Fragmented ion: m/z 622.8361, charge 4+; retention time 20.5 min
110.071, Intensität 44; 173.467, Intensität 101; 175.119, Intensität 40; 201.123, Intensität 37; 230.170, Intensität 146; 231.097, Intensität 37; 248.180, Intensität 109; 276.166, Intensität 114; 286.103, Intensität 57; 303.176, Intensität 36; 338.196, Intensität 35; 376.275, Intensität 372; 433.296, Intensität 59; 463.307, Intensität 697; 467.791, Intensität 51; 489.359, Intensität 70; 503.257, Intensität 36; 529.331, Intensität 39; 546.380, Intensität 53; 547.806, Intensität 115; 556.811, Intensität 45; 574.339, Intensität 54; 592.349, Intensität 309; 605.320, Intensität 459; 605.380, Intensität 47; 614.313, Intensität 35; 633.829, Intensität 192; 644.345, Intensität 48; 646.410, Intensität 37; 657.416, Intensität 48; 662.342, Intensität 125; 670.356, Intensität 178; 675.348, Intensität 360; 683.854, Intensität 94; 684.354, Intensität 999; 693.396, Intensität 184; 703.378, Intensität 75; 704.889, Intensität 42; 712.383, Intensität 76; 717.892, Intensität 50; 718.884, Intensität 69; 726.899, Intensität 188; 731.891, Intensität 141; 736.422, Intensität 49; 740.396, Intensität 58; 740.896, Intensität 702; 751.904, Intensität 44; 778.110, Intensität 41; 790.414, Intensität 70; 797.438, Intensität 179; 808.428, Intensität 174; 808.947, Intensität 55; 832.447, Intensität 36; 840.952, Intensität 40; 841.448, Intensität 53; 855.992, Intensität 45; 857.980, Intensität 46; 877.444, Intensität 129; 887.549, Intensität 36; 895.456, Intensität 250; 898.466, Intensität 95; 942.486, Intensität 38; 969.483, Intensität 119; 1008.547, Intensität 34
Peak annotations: 201.12 int(IS), 230.17 tag ion, 231.10 int(TE), 338.20 y4-H2O++, 376.28 y1, 463.31 y2, 467.79 b4++, 547.81 b5++, 574.34 y3-H2O, 592.35 y3, 605.32 b6++, 633.83 b7++, 675.35 b8-H2O++, 684.35 b8++, 693.40 y4, 731.89 b9-H2O++, 740.90 b9++, 790.41 y5-H2O, 797.44 b10++, 808.43 y5, 832.45 b11-NH3++, 840.95 b11++, 841.45 b11++ iso1, 877.44 y6-H2O, 895.46 y6, 898.47 b12++, 1008.55 y7
Top hit: [+229.1629]-K[+229.1629]EFAC[+57.0215]N[+0.9840]GTIISDTESK[+229.1629] [confident]
Chemical formula: C99[13C]12H181N22[15N]3O36S
Explained intensity: 71%
Backbone bonds with an ion: 12 of 15
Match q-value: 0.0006
Source protein: SUI1 domain-containing protein (CTHT_0011990, G0S115)
Residues: 67-82

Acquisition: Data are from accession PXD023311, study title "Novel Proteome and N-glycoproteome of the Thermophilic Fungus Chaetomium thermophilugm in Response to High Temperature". The sample analysed here came from Thermochaetoides thermophila. Experimental condition: strain: CGMCC 3.17990; material: mycelium; medium: CCM medium; time: 3 days growth; temperature: 30, 50 and 55 °C mixed in one TMT set; fraction: 12. Protease used: trypsin. Fragmentation: HCD; instrument: Q Exactive Plus.